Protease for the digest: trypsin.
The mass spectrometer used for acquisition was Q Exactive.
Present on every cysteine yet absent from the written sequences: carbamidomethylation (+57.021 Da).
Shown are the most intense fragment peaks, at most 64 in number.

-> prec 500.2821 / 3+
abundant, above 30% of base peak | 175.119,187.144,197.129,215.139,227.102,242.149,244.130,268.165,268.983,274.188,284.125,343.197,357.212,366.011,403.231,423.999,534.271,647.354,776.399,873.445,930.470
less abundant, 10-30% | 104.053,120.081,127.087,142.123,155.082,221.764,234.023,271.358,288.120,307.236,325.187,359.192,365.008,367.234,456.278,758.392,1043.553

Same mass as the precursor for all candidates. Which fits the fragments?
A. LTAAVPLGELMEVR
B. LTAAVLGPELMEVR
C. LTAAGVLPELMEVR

Option B, LTAAVLGPELMEVR. b and y ions matched to peaks: 10 for A, 12 for B and 9 for C.

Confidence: very strong
Matched peaks: 104.05 (imm. M) | 127.09 (int GP-CO) | 155.08 (int GP) | 175.12 (y1) | 187.14 (a2) | 197.13 (b2-H2O) | 215.14 (b2) | 227.10 (int PE) | 242.15 (int AAV) | 244.13 (int TAA) | 268.17 (b3-H2O) | 274.19 (y2) | 284.13 (int GPE) | 343.20 (int TAAV) | 357.21 (b4) | 367.23 (int VLGP) | 403.23 (y3) | 456.28 (b5) | 534.27 (y4) | 647.35 (y5) | 758.39 (y6-H2O) | 776.40 (y6) | 873.45 (y7) | 930.47 (y8) | 1043.55 (y9)